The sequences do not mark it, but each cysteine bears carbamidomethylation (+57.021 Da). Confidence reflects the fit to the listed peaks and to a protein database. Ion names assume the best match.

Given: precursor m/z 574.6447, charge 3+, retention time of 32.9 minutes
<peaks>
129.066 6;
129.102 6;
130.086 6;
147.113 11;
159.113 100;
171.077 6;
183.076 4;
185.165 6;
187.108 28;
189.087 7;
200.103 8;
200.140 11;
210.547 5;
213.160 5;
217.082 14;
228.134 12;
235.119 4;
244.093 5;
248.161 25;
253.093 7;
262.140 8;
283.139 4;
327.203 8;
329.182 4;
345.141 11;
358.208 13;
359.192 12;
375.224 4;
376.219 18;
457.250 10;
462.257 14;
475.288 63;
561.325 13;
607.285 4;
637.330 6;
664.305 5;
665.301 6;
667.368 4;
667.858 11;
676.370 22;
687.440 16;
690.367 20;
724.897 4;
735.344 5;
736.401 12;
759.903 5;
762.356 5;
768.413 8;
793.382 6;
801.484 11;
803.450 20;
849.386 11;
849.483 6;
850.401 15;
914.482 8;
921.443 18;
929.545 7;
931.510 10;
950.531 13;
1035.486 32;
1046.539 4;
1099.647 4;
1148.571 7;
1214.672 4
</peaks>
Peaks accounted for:
147.113,y1 +K
248.161,y2 +T
376.219,y3 +Q
475.288,y4 +V
687.440,y6 +LV
801.484,y7 +N
929.545,y9 +GA
1099.647,y11 +GL
1214.672,y12 +D
676.370,y13^2 +H
724.897,y14^2 +P
768.413,y15^2 +S
187.108,b2 +SV
793.382,b8
850.401,b9 +G
921.443,b10 +A
1035.486,b11 +N
1148.571,b12 +L
129.102,y1-H2O
130.086,y1-NH3
358.208,y3-H2O
359.192,y3-NH3
667.368,y13-H2O^2
667.858,y13-NH3^2
759.903,y15-NH3^2
159.113,a2
129.066,internal-GA
185.165,internal-LV-CO
200.140,internal-NL-CO
213.160,internal-LV
228.134,internal-NL
235.119,internal-PH
253.093,internal-HD
327.203,internal-NLV
329.182,internal-VQT
Shortlist:
  SVSPHDGLGANLVVQTK: secure
Modifications: none
Formula: C74H124N22O25
Monoisotopic mass: 1720.9108 Da
Precursor mass error: +0.9 ppm
Explained intensity: 68%
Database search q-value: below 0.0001
Protein match: NADH-quinone oxidoreductase (nuoG, Q0KCS4)
Species: Cupriavidus necator
Precursor neutral mass: 1720.912 Da
Order taken from the database: S1-V2, G7-L8
Probably co-isolated: TDQLEVSIDK, 2+, precursor 574.30. Ions: b2 217.082, y2 262.140, b3 345.141, y3 375.224, y4 462.257, y5 561.325, y6 690.367, y7 803.450, y8 931.510, y9 1046.539

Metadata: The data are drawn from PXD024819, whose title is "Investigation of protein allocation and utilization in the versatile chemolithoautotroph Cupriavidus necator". This one is from Cupriavidus necator H16. Sample details: strain: H16 (DSM 428); genome: GCA_000009285.2; material: whole cells; setting: chemostat steady state; medium: minimal medium, ammonium limitation (fructose carbon source); dilution rate: 0.20 per hour. Digestion was done with trypsin. The spectra come from Q Exactive HF, and fragmentation was by HCD.